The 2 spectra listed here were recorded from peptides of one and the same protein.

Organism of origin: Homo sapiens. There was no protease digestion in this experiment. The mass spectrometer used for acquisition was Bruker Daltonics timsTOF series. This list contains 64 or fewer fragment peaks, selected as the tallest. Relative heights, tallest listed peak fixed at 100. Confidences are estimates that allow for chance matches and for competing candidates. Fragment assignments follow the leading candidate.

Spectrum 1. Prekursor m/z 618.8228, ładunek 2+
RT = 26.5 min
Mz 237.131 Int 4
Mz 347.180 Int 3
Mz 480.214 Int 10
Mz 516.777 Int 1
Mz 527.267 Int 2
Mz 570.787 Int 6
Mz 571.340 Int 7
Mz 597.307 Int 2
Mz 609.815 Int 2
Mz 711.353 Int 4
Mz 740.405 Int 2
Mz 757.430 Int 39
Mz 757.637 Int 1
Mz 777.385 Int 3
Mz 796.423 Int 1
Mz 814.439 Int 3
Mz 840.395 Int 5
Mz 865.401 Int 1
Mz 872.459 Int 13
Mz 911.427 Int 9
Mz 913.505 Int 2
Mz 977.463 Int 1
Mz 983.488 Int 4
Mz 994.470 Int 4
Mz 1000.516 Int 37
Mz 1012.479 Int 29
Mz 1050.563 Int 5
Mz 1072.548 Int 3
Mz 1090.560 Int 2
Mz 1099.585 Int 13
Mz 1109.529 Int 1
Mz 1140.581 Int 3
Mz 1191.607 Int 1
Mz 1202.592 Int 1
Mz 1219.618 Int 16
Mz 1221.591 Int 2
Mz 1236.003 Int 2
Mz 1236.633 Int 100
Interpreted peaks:
757.430,y6
872.459,y7
1000.516,y8
1099.585,y9
237.131,b2
480.214,b4
777.385,b7
516.777,b9(2+)
740.405,y6-NH3
983.488,y8-NH3
347.180,b3-H2O
609.815,parent-H2O(2+)
1236.633,parent
Top candidate: HVQDPSLVRW - 99%

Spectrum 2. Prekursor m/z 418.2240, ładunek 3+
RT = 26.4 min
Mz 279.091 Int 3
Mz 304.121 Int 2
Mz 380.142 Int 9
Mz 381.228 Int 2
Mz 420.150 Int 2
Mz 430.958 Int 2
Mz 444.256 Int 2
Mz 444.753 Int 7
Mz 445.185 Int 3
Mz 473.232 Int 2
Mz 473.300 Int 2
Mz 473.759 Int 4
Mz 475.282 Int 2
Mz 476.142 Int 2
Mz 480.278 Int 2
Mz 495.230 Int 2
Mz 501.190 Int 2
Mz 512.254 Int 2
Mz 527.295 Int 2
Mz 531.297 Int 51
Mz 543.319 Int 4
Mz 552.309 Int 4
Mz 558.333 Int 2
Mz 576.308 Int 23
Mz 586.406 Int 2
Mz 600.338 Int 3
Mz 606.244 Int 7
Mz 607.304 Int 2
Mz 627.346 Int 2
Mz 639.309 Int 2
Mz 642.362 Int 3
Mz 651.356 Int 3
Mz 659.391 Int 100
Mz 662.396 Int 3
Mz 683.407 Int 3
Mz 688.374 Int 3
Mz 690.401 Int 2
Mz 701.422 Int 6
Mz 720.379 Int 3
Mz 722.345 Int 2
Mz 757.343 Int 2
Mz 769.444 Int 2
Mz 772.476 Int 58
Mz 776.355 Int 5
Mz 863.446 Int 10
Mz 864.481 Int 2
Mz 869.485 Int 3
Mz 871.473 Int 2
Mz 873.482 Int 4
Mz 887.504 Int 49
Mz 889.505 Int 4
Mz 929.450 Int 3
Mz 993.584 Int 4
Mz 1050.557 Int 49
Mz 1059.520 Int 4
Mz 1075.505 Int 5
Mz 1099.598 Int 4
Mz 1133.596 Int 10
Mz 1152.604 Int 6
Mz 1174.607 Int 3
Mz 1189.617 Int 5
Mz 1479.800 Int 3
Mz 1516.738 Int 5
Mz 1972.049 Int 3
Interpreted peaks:
531.297,y4
659.391,y5
772.476,y6
887.504,y7
444.256,y7(2+)
1050.557,y8
576.308,y9(2+)
642.362,y5-NH3
869.485,y7-H2O
1133.596,y9-H2O
279.091,internal YD
380.142,internal TYD
Top candidate: TTYDIKVRAW - 99%

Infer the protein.
Receptor-type tyrosine-protein phosphatase F (PTPRF, P10586).